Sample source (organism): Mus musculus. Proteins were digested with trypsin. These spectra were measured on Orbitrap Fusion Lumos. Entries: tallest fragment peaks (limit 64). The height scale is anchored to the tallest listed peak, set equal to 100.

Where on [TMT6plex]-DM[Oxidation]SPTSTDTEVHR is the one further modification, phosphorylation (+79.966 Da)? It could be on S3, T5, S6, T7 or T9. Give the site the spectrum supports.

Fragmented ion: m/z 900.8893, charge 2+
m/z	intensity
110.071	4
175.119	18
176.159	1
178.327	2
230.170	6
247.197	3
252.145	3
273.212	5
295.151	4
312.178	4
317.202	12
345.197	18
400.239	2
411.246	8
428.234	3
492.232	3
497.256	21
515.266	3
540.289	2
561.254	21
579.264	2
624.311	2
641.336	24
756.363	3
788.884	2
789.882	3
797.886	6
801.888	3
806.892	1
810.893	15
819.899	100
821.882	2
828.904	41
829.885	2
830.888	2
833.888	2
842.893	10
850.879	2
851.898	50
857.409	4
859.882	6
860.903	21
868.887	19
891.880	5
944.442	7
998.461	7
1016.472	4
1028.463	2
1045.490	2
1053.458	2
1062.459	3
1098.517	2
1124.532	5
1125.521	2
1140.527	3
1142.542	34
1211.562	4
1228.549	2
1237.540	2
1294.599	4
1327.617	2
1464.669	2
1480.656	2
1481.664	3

The location is S3: [TMT6plex]-DM[Oxidation]S[Phospho]PTSTDTEVHR. The assignment to S3 agrees with y9 at 1045.490 and y10 at 1142.542, while the assignment to T5 does not. Ion evidence (y8 at 944.442, y9 at 1045.490 and y10 at 1142.542) fits S3, not S6. Compatible with y7 at 857.409, y8 at 944.442 and y10 at 1142.542: S3. Not compatible: T7.

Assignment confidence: firm
Fragment assignments:
mz,ion
851.898,p-H3PO4^2
1142.542,y10
641.336,y5
561.254,b3-H3PO4
868.887,p-CH4SO^2
175.119,y1
345.197,b1
317.202,a1
411.246,y3
944.442,y8
230.170,cleaved tag
1124.532,y10-H2O
891.880,p-H2O^2
312.178,y2
110.071,immonium H
1211.562,y11-H3PO4
857.409,y7
295.151,y2-NH3
492.232,b2
428.234,b2-CH4SO
1062.459,b8-H3PO4
756.363,y6
540.289,y4
624.311,y5-NH3
1045.490,y9
1028.463,y9-NH3
1125.521,y10-NH3